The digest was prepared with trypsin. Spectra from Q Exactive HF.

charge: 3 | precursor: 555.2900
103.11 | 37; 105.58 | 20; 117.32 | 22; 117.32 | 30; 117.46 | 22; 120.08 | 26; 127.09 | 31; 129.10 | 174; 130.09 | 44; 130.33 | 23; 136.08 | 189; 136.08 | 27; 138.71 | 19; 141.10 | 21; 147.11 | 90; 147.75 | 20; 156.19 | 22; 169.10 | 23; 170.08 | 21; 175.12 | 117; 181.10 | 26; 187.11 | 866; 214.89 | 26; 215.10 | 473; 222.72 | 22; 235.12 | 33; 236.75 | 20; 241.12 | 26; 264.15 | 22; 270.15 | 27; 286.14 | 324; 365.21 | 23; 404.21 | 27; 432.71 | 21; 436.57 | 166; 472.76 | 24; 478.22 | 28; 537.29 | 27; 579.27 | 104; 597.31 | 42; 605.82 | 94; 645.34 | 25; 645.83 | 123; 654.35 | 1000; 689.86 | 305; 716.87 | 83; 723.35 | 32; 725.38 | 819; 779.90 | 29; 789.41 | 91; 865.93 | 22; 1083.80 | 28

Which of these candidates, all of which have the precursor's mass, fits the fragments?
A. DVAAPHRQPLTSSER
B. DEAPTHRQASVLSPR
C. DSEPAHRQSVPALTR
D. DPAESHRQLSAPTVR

Chosen: A (DVAAPHRQPLTSSER). Looking at matched b and y ions, we get 11 for A, 2 for B, 1 for C and 1 for D.

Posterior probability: 99%
Ion assignments: 175.12 y1, 478.22 y4, 579.27 y5, 789.41 y7, 537.29 y9^2, 605.82 y10^2, 654.35 y11^2, 689.86 y12^2, 725.38 y13^2, 215.10 b2, 286.14 b3, 597.31 y10-NH3^2, 645.34 y11-H2O^2, 645.83 y11-NH3^2, 716.87 y13-NH3^2, 187.11 a2, 141.10 int AP-CO, 169.10 int AP, 235.12 int PH